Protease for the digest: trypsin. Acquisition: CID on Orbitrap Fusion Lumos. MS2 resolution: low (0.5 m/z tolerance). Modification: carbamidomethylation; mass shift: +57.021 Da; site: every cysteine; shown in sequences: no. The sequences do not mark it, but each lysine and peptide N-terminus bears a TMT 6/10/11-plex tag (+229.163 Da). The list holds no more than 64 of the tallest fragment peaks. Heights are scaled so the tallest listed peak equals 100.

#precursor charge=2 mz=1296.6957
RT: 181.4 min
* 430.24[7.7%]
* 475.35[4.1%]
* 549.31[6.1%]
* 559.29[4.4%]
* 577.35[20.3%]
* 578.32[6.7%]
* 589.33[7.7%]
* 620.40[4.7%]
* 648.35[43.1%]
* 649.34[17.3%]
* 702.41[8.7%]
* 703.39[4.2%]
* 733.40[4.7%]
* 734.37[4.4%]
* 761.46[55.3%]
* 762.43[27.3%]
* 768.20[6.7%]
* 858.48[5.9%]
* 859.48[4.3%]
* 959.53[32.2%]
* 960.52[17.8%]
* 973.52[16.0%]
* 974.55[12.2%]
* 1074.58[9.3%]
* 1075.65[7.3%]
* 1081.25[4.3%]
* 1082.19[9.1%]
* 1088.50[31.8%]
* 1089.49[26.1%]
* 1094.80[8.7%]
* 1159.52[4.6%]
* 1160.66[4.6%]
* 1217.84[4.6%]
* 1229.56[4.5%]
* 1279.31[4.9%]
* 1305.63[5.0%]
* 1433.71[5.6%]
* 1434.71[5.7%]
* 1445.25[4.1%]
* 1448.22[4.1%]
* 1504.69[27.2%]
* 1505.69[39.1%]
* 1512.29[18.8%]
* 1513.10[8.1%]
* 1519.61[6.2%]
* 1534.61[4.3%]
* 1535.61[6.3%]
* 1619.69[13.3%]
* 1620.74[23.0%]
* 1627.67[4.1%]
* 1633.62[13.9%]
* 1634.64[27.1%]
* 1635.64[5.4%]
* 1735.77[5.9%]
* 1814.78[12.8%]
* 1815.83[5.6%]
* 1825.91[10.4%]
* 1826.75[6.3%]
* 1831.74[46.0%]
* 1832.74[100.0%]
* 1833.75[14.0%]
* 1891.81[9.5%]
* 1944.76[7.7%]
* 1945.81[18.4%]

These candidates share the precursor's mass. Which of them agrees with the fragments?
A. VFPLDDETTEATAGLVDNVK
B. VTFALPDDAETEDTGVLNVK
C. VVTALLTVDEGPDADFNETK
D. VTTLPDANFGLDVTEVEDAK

Best fit: B
Matched b and y ion counts: 4 for A, 20 for B, 0 for C and 4 for D.

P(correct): 99%
Assigned peaks: [(475.35, "y2"), (589.33, "y3"), (702.41, "y4"), (959.53, "y7"), (1074.58, "y8"), (1433.71, "y11"), (1504.69, "y12"), (1619.69, "y13"), (1831.74, "y15"), (1944.76, "y16"), (1082.19, "y18 2+"), (430.24, "b2"), (577.35, "b3"), (648.35, "b4"), (761.46, "b5"), (973.52, "b7"), (1088.50, "b8"), (1159.52, "b9"), (1633.62, "b13"), (1814.78, "y15-NH3"), (559.29, "b3-H2O"), (549.31, "a3"), (620.40, "a4"), (733.40, "a5"), (578.32, "b3 13C"), (649.34, "b4 13C"), (703.39, "y4 13C"), (762.43, "b5 13C"), (960.52, "y7 13C"), (974.55, "b7 13C"), (1075.65, "y8 13C"), (1089.49, "b8 13C"), (1434.71, "y11 13C"), (1815.83, "y15-NH3 13C")]